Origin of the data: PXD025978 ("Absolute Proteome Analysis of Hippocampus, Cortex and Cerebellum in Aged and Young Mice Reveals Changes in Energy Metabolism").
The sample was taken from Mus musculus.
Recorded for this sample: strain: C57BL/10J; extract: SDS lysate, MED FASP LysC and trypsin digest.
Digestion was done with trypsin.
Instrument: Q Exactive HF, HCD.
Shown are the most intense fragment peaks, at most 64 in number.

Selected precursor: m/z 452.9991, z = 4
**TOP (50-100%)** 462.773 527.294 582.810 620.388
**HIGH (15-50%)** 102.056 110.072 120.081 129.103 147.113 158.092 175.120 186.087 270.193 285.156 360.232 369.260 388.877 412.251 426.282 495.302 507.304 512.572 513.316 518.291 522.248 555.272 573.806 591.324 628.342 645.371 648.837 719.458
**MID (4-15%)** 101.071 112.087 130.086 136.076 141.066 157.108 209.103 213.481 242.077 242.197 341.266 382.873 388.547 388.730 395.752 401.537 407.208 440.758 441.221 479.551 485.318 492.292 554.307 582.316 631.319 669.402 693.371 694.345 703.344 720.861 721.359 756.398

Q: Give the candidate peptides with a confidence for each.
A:
1) RLVGSDQETLRIHER: confident

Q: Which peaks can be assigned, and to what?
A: 527.294: y8++ | 462.773: y7++ | 582.810: y9-NH3++ | 628.342: b6+ | 270.193: b2+ | 426.282: b4+ | 591.324: y9++ | 369.260: b3+ | 158.092: y1-NH3+ | 513.316: b5+ | 175.120: y1+ | 412.251: y6++ | 648.837: y10++ | 495.302: b5-H2O+ | 518.291: y8-H2O++ | 102.056: imm(E) | 110.072: imm(H) | 101.071: imm(Q) | 341.266: a3+ | 756.398: b7+ | 582.316: y9-H2O++ | 242.197: a2+ | 441.221: y3+ | 721.359: y12++ isotope | 554.307: y4+ | 157.108: y1-H2O+ | 720.861: y12++ | 485.318: a5+ | 112.087: imm(R-NH3)
Probably mixed in: NAVLGFRK (2+, m/z 452.77): 147.113: y1+ | 186.087: b2+ | 285.156: b3+ | 507.304: y4+ | 620.388: y5+ | 719.458: y6+